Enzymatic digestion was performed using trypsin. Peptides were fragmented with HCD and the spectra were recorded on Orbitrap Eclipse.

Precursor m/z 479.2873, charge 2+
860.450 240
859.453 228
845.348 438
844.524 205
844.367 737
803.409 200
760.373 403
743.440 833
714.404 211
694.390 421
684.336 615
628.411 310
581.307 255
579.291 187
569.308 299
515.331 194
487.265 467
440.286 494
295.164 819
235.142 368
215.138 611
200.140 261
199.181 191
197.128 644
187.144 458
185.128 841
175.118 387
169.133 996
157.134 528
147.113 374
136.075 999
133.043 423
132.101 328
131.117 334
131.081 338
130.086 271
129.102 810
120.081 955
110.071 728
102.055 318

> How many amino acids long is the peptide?
Peptide length = 8 residues.

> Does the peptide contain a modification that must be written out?
Modifications to report: none.

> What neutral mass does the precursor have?
M = (m/z − 1.00728) × 2 = 956.560 Da.

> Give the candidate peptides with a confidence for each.
LTDLQVLR
Match confidence: 99%

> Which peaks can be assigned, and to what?
743.440 y6 | 197.128 b2-H2O | 215.138 b2 | 187.144 a2 | 175.118 y1 | 628.411 y5 | 515.331 y4

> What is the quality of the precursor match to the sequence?
The expected m/z is 479.2900, making the error -5.7 ppm.

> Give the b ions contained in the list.
b2.

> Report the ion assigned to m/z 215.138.
m/z 215.138: b2, the first 2 residues (LT), charge 1+.